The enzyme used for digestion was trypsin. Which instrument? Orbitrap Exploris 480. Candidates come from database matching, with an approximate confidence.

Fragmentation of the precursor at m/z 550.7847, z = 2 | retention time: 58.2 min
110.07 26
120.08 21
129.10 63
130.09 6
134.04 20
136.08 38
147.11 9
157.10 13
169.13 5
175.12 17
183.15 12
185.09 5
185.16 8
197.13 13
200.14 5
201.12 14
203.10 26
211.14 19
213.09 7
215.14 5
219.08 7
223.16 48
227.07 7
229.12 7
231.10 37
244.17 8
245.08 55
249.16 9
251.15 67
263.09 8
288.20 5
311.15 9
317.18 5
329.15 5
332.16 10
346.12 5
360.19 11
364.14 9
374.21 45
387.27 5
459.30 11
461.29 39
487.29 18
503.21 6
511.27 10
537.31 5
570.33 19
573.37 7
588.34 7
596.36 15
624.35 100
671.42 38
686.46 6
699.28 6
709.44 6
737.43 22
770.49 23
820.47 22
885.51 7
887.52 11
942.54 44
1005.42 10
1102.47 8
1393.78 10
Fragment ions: 134.04: y1 | 263.09: y2 | 364.14: y3 | 251.15: b2 | 461.29: b4 | 624.35: b5 | 737.43: b6 | 245.08: y2-18 | 346.12: y3-18 | 820.47: b7-18 | 223.16: a2 | 596.36: a5 | 709.44: a6 | 183.15: int(IP-28) | 197.13: int(IT-18) | 203.10: int(TE-28) | 211.14: int(IP) | 213.09: int(TE-18) | 215.14: int(IT) | 231.10: int(TE) | 374.21: int(PIY) | 487.29: int(IPIY) | 588.34: int(PIYIT) | 110.07: immonium H | 136.08: immonium Y
Putative IDs:
* HIPIYITED (confidence 99%)
Matched intensity: 58%; Bond coverage: 6 of 8; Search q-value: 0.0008; Observed mass: 1099.555 Da; Stretches of unproven order: H1-I2, P3-I4